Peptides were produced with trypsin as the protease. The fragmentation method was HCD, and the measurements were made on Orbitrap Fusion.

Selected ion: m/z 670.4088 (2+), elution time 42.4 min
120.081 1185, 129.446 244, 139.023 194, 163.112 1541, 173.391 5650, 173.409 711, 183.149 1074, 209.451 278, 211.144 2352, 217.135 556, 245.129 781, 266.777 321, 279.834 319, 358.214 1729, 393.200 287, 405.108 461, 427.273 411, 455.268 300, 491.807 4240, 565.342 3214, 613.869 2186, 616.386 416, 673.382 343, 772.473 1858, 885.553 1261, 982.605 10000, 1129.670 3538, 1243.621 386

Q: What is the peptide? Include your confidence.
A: LPFPIGVQLSIR
Conf.: 99%
Other possibilities: none found

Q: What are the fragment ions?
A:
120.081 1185 [imm F], 129.446 244 [unknown], 139.023 194 [unknown], 163.112 1541 [unknown], 173.391 5650 [unknown], 173.409 711 [unknown], 183.149 1074 [a(2)], 209.451 278 [unknown], 211.144 2352 [b(2)], 217.135 556 [internal PF-CO], 245.129 781 [internal PF], 266.777 321 [unknown], 279.834 319 [unknown], 358.214 1729 [b(3)], 393.200 287 [unknown], 405.108 461 [unknown], 427.273 411 [a(4)], 455.268 300 [b(4)], 491.807 4240 [y(9)^2+], 565.342 3214 [y(10)^2+], 613.869 2186 [y(11)^2+], 616.386 416 [y(5)], 673.382 343 [unknown], 772.473 1858 [y(7)], 885.553 1261 [y(8)], 982.605 10000 [y(9)], 1129.670 3538 [y(10)], 1243.621 386 [unknown]

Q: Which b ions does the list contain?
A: b2, b3 and b4.

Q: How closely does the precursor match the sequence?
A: Since the calculated m/z is 670.4085, the error works out to +0.5 ppm.

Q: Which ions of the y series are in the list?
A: y5, y7, y8, y9, y10 and y11.